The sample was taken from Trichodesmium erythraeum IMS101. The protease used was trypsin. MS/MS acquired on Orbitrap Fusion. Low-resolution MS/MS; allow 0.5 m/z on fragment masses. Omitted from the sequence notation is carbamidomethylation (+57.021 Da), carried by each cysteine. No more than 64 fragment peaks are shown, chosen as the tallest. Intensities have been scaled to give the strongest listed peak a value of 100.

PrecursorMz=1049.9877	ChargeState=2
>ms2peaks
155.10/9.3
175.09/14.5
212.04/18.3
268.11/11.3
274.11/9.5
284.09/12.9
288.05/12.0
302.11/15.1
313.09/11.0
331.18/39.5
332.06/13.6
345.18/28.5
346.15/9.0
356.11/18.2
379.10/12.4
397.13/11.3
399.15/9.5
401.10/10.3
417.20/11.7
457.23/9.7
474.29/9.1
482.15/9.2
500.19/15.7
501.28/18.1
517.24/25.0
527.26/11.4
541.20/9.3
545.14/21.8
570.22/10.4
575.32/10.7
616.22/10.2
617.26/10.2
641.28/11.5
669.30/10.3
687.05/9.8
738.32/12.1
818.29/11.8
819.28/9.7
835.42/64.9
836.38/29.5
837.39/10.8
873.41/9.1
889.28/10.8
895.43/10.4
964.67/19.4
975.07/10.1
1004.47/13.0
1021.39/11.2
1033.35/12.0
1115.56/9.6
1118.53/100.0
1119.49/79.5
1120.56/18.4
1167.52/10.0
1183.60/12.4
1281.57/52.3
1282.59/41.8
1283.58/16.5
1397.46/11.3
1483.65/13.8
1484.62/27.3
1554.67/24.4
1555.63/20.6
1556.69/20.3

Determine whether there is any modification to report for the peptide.
No, nothing to report.

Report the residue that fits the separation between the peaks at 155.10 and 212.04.
The spacing comes out at 56.94. That corresponds to glycine (G), residue mass 57.02.

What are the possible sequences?
GPGFWASDYPWPYTEGLR
Posterior probability: 0.99
Runners-up: none in contention

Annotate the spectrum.
y1 at 175.09, y2 at 288.05, y3 at 345.18, y4 at 474.29, y5 at 575.32, y6 at 738.32, y7 at 835.42, y8 at 1021.39, y9 at 1118.53, y10 at 1281.57, y10(2+) at 641.28, y12 at 1483.65, y13 at 1554.67, b2 at 155.10, b3 at 212.04, b5 at 545.14, b6 at 616.22, b8 at 818.29, y4-NH3 at 457.23, y8-NH3 at 1004.47, b5-H2O at 527.26, a4 at 331.18, a5 at 517.24, y7 13C at 836.38, y9 13C at 1119.49, y10 13C at 1282.59, y13 13C at 1555.63